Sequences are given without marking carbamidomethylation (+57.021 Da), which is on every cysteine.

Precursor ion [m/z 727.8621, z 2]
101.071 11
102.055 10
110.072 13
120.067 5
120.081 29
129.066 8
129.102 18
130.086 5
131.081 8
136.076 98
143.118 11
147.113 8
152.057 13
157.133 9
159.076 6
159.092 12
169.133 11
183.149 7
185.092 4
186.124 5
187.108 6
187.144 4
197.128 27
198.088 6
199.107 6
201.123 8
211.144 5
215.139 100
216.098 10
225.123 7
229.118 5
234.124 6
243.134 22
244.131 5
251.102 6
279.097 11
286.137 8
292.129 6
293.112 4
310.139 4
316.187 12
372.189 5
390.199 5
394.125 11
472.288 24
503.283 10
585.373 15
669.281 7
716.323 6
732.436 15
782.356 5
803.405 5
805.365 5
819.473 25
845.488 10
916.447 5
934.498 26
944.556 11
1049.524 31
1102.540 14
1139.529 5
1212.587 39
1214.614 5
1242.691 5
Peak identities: 120.067 y1 +T | 316.187 y3 +PV | 472.288 y4 +R | 585.373 y5 +I | 732.436 y6 +F | 819.473 y7 +S | 934.498 y8 +D | 1049.524 y9 +D | 1212.587 y10 +Y | 243.134 b2 +EI | 1139.529 b9 | 201.123 y2-H2O | 225.123 b2-H2O | 102.055 a1 | 215.139 a2 | 169.133 int(PV-CO) | 197.128 int(PV) | 251.102 int(YD-CO) | 279.097 int(YD) | 394.125 int(YDD) | 120.081 imm(F) | 136.076 imm(Y)
ID: EIYDDSFIRPVT [very strong]
Monoisotopic mass: 1453.7089 Da
Precursor mass error: +0.5 ppm
Share of listed intensity explained: 63%
Taxon: Mus musculus

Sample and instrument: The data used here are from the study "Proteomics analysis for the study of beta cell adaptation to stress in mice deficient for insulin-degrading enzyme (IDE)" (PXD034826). Source species: Mus musculus. Conditions of this sample: strain: NOD; material: pancreatic islets. Digestion enzyme: trypsin. Run on timsTOF. The peak lists were processed by MaxQuant, which moves fragments of known charge to their 1+ m/z.